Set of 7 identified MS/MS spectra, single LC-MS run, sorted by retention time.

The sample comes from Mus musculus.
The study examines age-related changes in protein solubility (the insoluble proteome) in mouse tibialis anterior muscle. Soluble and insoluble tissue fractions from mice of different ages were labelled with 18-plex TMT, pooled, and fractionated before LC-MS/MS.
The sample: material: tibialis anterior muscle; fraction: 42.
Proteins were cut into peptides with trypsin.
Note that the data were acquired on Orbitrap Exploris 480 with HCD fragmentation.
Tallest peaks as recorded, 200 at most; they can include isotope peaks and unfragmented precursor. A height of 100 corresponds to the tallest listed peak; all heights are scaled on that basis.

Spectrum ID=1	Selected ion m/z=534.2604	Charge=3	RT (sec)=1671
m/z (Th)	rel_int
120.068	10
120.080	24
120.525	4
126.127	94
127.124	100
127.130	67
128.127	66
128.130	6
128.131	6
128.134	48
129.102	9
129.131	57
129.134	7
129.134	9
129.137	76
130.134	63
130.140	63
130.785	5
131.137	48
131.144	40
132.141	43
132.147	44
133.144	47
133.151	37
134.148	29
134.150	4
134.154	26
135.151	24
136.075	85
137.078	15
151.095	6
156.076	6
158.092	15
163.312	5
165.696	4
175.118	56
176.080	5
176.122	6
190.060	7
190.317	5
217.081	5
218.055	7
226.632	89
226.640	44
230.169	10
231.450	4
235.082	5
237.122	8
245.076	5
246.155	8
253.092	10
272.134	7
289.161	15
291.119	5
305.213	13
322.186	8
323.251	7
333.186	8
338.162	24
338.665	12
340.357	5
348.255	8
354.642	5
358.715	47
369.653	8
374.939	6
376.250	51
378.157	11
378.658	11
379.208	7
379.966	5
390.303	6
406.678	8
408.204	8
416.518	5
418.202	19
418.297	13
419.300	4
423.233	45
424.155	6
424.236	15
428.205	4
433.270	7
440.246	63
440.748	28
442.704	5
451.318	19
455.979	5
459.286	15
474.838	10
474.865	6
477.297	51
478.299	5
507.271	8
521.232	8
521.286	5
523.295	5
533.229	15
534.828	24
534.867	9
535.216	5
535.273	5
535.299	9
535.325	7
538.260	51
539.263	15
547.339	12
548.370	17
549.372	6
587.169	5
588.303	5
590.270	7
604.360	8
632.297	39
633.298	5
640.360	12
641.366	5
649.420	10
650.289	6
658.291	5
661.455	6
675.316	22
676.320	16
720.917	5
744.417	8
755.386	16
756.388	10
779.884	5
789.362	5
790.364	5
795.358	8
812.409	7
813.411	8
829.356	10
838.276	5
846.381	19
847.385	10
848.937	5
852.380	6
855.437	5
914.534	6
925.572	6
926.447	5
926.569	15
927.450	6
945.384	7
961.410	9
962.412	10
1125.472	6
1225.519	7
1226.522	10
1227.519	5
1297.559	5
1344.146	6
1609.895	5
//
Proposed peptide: [+304.2071]-ATYDGNHDTFR (very high, 99%)
Mods: a TMTpro tag on the N-terminus | Intensity explained: 65% | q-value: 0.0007
Ions assigned: 120.080 imm F; 126.127 reporter; 127.124 reporter; 127.130 reporter; 128.127 reporter; 128.130 reporter; 128.131 reporter; 128.134 reporter; 129.131 reporter; 129.134 reporter; 129.134 reporter; 129.137 reporter; 130.134 reporter; 130.140 reporter; 131.137 reporter; 131.144 reporter; 132.141 reporter; 132.147 reporter; 133.144 reporter; 133.151 reporter; 134.148 reporter; 134.150 reporter; 134.154 reporter; 135.151 reporter; 136.075 imm Y; 137.078 imm Y M+1; 158.092 y1-NH3; 175.118 y1; 176.122 y1 M+1; 217.081 internal-DT; 253.092 internal-HD; 305.213 tag ion; 322.186 y2; 338.162 y5^2; 338.665 y5^2 M+1; 348.255 a1; 376.250 b1; 423.233 y3; 424.155 internal-DGNH; 424.236 y3 M+1; 459.286 b2-H2O; 477.297 b2; 478.299 b2 M+1; 521.232 y4-NH3; 538.260 y4; 539.263 y4 M+1; 640.360 b3; 641.366 b3 M+1; 658.291 y5-NH3; 675.316 y5; 676.320 y5 M+1; 755.386 b4; 756.388 b4 M+1; 789.362 y6; 790.364 y6 M+1; 812.409 b5; 829.356 y7-NH3; 846.381 y7; 847.385 y7 M+1; 926.447 b6; 927.450 b6 M+1; 961.410 y8; 962.412 y8 M+1; 1225.519 y10; 1226.522 y10 M+1; 1227.519 y10 M+2

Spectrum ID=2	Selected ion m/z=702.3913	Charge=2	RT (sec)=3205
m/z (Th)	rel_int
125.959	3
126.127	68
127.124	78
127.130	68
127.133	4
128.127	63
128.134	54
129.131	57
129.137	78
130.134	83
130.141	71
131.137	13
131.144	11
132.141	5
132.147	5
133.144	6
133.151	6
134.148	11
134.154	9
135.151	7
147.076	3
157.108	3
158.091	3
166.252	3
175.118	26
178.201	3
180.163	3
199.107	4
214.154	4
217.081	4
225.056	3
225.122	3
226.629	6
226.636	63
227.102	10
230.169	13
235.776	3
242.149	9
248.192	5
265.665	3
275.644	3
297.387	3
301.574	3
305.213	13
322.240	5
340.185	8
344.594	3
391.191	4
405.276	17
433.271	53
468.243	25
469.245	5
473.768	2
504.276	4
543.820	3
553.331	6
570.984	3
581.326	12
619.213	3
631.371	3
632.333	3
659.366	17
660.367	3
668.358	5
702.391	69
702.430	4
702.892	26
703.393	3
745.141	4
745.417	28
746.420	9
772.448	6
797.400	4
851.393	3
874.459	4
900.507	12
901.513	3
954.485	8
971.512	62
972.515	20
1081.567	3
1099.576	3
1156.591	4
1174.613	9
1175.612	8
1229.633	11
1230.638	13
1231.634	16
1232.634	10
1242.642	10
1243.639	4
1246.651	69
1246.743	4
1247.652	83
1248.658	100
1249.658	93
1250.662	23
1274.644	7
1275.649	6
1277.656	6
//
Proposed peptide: [+304.2071]-QPELQISER (very high, 99%)
Mods: a TMTpro tag on the N-terminus | Intensity explained: 63% | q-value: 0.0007
Ions assigned: 126.127 reporter; 127.124 reporter; 127.130 reporter; 127.133 reporter; 128.127 reporter; 128.134 reporter; 129.131 reporter; 129.137 reporter; 130.134 reporter; 130.141 reporter; 131.137 reporter; 131.144 reporter; 132.141 reporter; 132.147 reporter; 133.144 reporter; 133.151 reporter; 134.148 reporter; 134.154 reporter; 135.151 reporter; 157.108 y1-H2O; 158.091 y1-NH3; 175.118 y1; 305.213 tag ion; 340.185 internal-PEL; 391.191 y3; 405.276 a1; 433.271 b1; 468.243 internal-PELQ; 469.245 internal-PELQ M+1; 504.276 y4; 581.326 internal-PELQI; 631.371 a3; 632.333 y5; 659.366 b3; 660.367 b3 M+1; 668.358 internal-PELQIS; 702.391 precursor^2; 702.892 precursor^2 M+1; 703.393 precursor^2 M+2; 745.417 y6; 746.420 y6 M+1; 772.448 b4; 874.459 y7; 900.507 b5; 901.513 b5 M+1; 954.485 y8-NH3; 971.512 y8; 972.515 y8 M+1

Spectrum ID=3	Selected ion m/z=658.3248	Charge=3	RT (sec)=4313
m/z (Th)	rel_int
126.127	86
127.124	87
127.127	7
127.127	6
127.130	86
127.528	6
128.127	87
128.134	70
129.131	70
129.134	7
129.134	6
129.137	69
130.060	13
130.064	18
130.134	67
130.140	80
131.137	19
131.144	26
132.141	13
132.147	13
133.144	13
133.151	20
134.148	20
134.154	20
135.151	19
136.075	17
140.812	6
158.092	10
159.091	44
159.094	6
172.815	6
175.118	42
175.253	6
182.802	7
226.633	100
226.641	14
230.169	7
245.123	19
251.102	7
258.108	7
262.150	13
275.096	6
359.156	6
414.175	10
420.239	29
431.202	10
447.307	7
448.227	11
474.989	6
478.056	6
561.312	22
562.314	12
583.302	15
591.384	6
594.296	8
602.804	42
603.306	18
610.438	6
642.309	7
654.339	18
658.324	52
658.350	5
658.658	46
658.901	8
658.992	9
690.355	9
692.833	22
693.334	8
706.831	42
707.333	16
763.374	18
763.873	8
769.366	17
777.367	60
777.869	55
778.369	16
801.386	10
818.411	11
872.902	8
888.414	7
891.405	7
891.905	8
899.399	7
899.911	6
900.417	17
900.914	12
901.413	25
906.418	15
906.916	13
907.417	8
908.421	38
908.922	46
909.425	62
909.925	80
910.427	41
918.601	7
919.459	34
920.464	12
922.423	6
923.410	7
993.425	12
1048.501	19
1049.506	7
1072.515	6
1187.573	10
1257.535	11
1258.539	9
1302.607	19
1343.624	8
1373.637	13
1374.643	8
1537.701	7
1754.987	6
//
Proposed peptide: [+304.2071]-DYADRETQELWSR (very high, 99%)
Mods: a TMTpro tag on the N-terminus | Intensity explained: 69% | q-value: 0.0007
Ions assigned: 126.127 reporter; 127.124 reporter; 127.127 reporter; 127.127 reporter; 127.130 reporter; 128.127 reporter; 128.134 reporter; 129.131 reporter; 129.134 reporter; 129.134 reporter; 129.137 reporter; 130.134 reporter; 130.140 reporter; 131.137 reporter; 131.144 reporter; 132.141 reporter; 132.147 reporter; 133.144 reporter; 133.151 reporter; 134.148 reporter; 134.154 reporter; 135.151 reporter; 136.075 imm Y; 158.092 y1-NH3; 159.091 imm W; 175.118 y1; 245.123 y2-NH3; 258.108 internal-QE; 262.150 y2; 359.156 internal-ETQ; 420.239 b1; 431.202 y3-NH3; 448.227 y3; 561.312 y4; 562.314 y4 M+1; 583.302 b2; 594.296 y9-NH3^2; 602.804 y9^2; 603.306 y9^2 M+1; 642.309 b8^2; 654.339 b3; 658.324 precursor^3; 658.658 precursor^3 M+1; 658.992 precursor^3 M+2; 690.355 y5; 706.831 b9^2; 707.333 b9^2 M+1; 763.374 b10^2; 763.873 b10^2 M+1; 769.366 b4; 777.367 y12^2; 777.869 y12^2 M+1; 778.369 y12^2 M+2; 801.386 y6-NH3; 818.411 y6; 919.459 y7; 920.464 y7 M+1; 1048.501 y8; 1049.506 y8 M+1; 1187.573 y9-NH3; 1302.607 y10-NH3; 1373.637 y11-NH3; 1374.643 y11-NH3 M+1

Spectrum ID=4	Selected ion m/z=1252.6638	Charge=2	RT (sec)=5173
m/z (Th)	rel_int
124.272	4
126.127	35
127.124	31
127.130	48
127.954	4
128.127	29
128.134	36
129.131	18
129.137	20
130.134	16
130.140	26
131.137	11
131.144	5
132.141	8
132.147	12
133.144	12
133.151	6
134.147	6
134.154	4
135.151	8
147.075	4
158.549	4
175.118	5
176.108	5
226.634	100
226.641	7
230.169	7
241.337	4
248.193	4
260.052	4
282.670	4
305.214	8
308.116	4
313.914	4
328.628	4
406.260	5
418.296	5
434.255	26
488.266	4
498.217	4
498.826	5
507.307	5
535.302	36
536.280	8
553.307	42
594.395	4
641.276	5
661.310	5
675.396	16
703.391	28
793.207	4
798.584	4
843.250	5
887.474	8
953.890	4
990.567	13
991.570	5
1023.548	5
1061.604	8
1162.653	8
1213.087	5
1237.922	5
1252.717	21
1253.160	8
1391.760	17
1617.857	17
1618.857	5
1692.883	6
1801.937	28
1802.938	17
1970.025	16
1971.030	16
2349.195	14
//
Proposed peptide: [+304.2071]-ETPAPSPEGATTAPVQIPPSPR (high, 90%)
Mods: a TMTpro tag on the N-terminus | Intensity explained: 71% | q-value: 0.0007
Ions assigned: 126.127 reporter; 127.124 reporter; 127.130 reporter; 128.127 reporter; 128.134 reporter; 129.131 reporter; 129.137 reporter; 130.134 reporter; 130.140 reporter; 131.137 reporter; 131.144 reporter; 132.141 reporter; 132.147 reporter; 133.144 reporter; 133.151 reporter; 134.147 reporter; 134.154 reporter; 135.151 reporter; 175.118 y1; 305.214 tag ion; 406.260 a1; 434.255 b1; 507.307 a2; 535.302 b2; 536.280 y5-NH3; 553.307 y5; 675.396 a4; 703.391 b4; 887.474 b6; 990.567 y9; 991.570 y9 M+1; 1061.604 y10; 1162.653 y11; 1391.760 y14; 1617.857 y16; 1618.857 y16 M+1; 1692.883 b15-H2O; 1801.937 y18; 1802.938 y18 M+1; 1970.025 y20; 1971.030 y20 M+1

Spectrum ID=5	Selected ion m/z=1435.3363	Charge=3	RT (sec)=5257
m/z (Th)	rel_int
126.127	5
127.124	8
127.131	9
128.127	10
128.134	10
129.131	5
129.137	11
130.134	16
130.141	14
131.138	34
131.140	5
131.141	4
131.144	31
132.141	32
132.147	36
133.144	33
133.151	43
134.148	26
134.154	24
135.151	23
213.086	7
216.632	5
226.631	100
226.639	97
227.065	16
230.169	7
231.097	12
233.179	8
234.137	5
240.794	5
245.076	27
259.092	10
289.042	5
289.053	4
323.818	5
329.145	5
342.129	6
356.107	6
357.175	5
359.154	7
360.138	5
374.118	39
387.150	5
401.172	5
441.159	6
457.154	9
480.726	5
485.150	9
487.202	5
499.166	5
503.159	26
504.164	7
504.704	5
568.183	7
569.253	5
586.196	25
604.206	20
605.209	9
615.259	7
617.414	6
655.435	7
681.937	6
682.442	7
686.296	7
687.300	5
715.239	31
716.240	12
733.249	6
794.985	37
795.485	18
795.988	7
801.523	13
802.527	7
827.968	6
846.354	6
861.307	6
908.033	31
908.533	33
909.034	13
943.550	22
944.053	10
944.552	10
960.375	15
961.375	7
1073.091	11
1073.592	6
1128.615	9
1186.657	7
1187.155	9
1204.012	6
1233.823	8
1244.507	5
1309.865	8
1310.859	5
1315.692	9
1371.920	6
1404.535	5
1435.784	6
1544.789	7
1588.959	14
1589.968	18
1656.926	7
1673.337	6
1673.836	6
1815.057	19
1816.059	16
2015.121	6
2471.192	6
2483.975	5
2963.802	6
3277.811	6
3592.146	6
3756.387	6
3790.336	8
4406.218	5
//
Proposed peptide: [+42.0106]-SDEETEQVEEEAQEEEVQEEAPEPEEK[+304.2071]PRPK[+304.2071] (high, 90%)
Mods: acetylation on the N-terminus, a TMTpro tag on K27 and a TMTpro tag on K31 | Intensity explained: 67% | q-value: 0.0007
Ions assigned: 126.127 reporter; 127.124 reporter; 127.131 reporter; 128.127 reporter; 128.134 reporter; 129.131 reporter; 129.137 reporter; 130.134 reporter; 130.141 reporter; 131.138 reporter; 131.140 reporter; 131.141 reporter; 131.144 reporter; 132.141 reporter; 132.147 reporter; 133.144 reporter; 133.151 reporter; 134.148 reporter; 134.154 reporter; 135.151 reporter; 213.086 internal-ET-H2O; 227.065 b2-H2O; 231.097 internal-ET; 245.076 b2; 259.092 internal-EE; 329.145 internal-EAQ; 342.129 internal-EET-H2O; 356.107 b3-H2O; 357.175 internal-EQV; 359.154 internal-TEQ; 360.138 internal-EET; 374.118 b3; 387.150 internal-QEE; 485.150 b4-H2O; 487.202 internal-VEEE; 503.159 b4; 504.164 b4 M+1; 586.196 b5-H2O; 604.206 b5; 605.209 b5 M+1; 617.414 y5^2; 681.937 y6^2; 682.442 y6^2 M+1; 715.239 b6-H2O; 716.240 b6-H2O M+1; 733.249 b6; 794.985 y8^2; 795.485 y8^2 M+1; 795.988 y8^2 M+2; 801.523 y4; 802.527 y4 M+1; 861.307 b7; 908.033 y10^2; 908.533 y10^2 M+1; 909.034 y10^2 M+2; 943.550 y11^2; 944.053 y11^2 M+1; 944.552 y11^2 M+2; 960.375 b8; 961.375 b8 M+1; 1233.823 y5; 1588.959 y8; 1589.968 y8 M+1; 1815.057 y10; 1816.059 y10 M+1; 2015.121 y12

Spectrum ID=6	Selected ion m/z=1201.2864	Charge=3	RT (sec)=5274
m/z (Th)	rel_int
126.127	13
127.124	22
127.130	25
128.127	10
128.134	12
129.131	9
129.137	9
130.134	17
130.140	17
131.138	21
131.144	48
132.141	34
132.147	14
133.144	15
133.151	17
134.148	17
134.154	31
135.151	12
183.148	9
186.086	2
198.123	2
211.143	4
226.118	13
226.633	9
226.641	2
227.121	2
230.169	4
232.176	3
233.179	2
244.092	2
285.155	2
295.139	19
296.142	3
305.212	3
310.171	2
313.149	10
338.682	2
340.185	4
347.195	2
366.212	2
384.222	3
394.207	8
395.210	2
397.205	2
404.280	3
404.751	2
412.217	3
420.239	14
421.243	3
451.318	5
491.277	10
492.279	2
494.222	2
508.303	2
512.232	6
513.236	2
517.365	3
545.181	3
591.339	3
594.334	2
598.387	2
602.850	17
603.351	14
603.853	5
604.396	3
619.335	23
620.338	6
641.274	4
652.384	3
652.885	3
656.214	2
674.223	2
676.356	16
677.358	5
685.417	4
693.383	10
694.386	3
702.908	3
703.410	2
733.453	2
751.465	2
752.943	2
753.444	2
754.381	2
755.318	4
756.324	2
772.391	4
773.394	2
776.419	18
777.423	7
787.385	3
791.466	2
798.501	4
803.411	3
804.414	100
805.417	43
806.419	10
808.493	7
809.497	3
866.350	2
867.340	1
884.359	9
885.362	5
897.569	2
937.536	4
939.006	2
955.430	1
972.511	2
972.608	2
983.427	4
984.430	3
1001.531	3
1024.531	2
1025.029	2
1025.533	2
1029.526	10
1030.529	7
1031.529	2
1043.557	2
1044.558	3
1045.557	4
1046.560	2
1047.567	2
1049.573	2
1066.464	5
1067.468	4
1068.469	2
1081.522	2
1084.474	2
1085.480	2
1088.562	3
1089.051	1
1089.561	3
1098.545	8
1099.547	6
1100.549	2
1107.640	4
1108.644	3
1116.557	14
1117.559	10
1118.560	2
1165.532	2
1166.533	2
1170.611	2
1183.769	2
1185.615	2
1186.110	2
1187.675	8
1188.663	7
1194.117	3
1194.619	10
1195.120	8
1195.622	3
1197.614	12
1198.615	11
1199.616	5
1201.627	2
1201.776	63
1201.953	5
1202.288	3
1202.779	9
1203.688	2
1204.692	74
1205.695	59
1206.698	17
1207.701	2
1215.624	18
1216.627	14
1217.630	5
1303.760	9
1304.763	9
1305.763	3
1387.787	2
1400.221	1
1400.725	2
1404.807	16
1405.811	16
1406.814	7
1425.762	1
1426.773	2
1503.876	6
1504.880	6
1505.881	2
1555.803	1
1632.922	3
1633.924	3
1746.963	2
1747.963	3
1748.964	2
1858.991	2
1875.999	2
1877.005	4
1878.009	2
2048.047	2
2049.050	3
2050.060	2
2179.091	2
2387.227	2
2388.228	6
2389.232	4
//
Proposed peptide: [+304.2071]-DAQGQPQSVPIEGDENEVTVPGLESNRK[+304.2071] (very high, 99%)
Mods: a TMTpro tag on the N-terminus and a TMTpro tag on K28 | Intensity explained: 80% | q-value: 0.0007
Ions assigned: 126.127 reporter; 127.124 reporter; 127.130 reporter; 128.127 reporter; 128.134 reporter; 129.131 reporter; 129.137 reporter; 130.134 reporter; 130.140 reporter; 131.138 reporter; 131.144 reporter; 132.141 reporter; 132.147 reporter; 133.144 reporter; 133.151 reporter; 134.148 reporter; 134.154 reporter; 135.151 reporter; 183.148 internal-PI-CO; 186.086 internal-QG; 198.123 internal-QP-CO; 211.143 internal-PI; 226.118 internal-QP; 227.121 internal-QP M+1; 244.092 internal-EN; 295.139 internal-PQS-H2O; 296.142 internal-PQS-H2O M+1; 305.212 tag ion; 313.149 internal-PQS; 340.185 internal-PIE; 397.205 internal-PIEG; 404.751 y4^2; 412.217 internal-PQSV; 420.239 b1; 421.243 b1 M+1; 451.318 y1; 491.277 b2; 492.279 b2 M+1; 512.232 internal-PIEGD; 513.236 internal-PIEGD M+1; 591.339 a3; 594.334 y8-NH3^2; 602.850 y8^2; 603.351 y8^2 M+1; 603.853 y8^2 M+2; 619.335 b3; 620.338 b3 M+1; 641.274 internal-PIEGDE; 652.384 y9^2; 652.885 y9^2 M+1; 676.356 b4; 677.358 b4 M+1; 702.908 y10^2; 703.410 y10^2 M+1; 776.419 a5; 777.423 a5 M+1; 787.385 b5-NH3; 791.466 y4-NH3; 804.414 b5; 805.417 b5 M+1; 806.419 b5 M+2; 808.493 y4; 809.497 y4 M+1; 937.536 y5; 1001.531 a7; 1024.531 y16^2; 1025.029 y16^2 M+1; 1025.533 y16^2 M+2; 1029.526 b7; 1030.529 b7 M+1; 1031.529 b7 M+2; 1088.562 a8; 1089.561 a8 M+1; 1098.545 b8-H2O; 1099.547 b8-H2O M+1; 1100.549 b8-H2O M+2; 1107.640 y7; 1108.644 y7 M+1; 1116.557 b8; 1117.559 b8 M+1; 1118.560 b8 M+2; 1185.615 y19-NH3^2; 1186.110 y19-NH3^2 M+1; 1187.675 y8-NH3; 1188.663 y8-NH3 M+1; 1194.117 y19^2; 1197.614 b9-H2O; 1198.615 b9-H2O M+1; 1199.616 b9-H2O M+2; 1204.692 y8; 1205.695 y8 M+1; 1206.698 y8 M+2; 1207.701 y8 M+3; 1215.624 b9; 1216.627 b9 M+1; 1217.630 b9 M+2; 1303.760 y9; 1304.763 y9 M+1; 1305.763 y9 M+2; 1387.787 y10-NH3; 1404.807 y10; 1405.811 y10 M+1; 1406.814 y10 M+2; 1425.762 b11; 1426.773 b11 M+1; 1503.876 y11; 1504.880 y11 M+1; 1505.881 y11 M+2; 1632.922 y12; 1633.924 y12 M+1; 1746.963 y13; 1747.963 y13 M+1; 1748.964 y13 M+2; 1858.991 y14-NH3; 1875.999 y14; 1877.005 y14 M+1; 1878.009 y14 M+2; 2048.047 y16; 2049.050 y16 M+1; 2050.060 y16 M+2; 2387.227 y19

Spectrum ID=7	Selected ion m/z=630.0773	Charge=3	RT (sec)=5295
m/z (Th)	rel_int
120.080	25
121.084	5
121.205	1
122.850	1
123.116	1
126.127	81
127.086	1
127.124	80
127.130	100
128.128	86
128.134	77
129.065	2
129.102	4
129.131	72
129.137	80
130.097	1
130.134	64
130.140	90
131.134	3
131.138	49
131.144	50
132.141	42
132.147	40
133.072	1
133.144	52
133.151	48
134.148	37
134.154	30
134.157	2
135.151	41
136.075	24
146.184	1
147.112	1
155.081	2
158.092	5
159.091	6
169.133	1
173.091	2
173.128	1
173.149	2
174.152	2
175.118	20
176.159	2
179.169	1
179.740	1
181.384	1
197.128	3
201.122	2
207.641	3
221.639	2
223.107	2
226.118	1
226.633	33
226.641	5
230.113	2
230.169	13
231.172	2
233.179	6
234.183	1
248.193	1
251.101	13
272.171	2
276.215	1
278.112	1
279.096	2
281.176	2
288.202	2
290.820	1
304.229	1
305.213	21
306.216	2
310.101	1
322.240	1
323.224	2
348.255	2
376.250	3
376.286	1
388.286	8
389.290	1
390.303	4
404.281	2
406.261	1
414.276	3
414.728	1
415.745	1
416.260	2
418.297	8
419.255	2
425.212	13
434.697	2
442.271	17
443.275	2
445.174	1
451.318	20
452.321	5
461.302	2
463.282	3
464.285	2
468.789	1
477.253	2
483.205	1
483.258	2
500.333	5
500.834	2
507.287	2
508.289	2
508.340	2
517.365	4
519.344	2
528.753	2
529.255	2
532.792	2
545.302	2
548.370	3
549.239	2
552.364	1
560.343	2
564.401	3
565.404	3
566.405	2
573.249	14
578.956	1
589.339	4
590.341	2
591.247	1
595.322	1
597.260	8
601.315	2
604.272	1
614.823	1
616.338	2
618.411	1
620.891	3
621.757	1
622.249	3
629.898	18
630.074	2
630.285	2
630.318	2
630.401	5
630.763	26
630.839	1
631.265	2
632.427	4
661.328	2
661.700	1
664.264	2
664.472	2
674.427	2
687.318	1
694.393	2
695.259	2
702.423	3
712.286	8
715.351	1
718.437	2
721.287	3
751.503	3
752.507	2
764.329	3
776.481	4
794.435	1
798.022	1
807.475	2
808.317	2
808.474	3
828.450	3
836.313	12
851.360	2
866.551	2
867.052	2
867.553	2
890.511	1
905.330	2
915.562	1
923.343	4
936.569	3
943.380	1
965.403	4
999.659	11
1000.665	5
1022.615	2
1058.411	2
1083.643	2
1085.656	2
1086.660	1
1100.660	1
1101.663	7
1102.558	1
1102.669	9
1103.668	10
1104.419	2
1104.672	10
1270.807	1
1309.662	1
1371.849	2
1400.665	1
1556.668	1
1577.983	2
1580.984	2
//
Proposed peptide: [+304.2071]-LVTTGIPVVK[+304.2071]PR (high, 90%)
Mods: a TMTpro tag on the N-terminus and a TMTpro tag on K10 | Intensity explained: 68% | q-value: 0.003
Ions assigned: 126.127 reporter; 127.124 reporter; 127.130 reporter; 128.128 reporter; 128.134 reporter; 129.131 reporter; 129.137 reporter; 130.134 reporter; 130.140 reporter; 131.134 reporter; 131.138 reporter; 131.144 reporter; 132.141 reporter; 132.147 reporter; 133.144 reporter; 133.151 reporter; 134.148 reporter; 134.154 reporter; 134.157 reporter; 135.151 reporter; 158.092 y1-NH3; 175.118 y1; 272.171 y2; 305.213 tag ion; 306.216 tag ion M+1; 390.303 a1; 418.297 b1; 500.333 y6^2; 500.834 y6^2 M+1; 517.365 b2; 618.411 b3; 630.074 precursor^3; 630.401 precursor^3 M+1; 776.481 b5; 999.659 y6; 1000.665 y6 M+1; 1270.807 y9; 1371.849 y10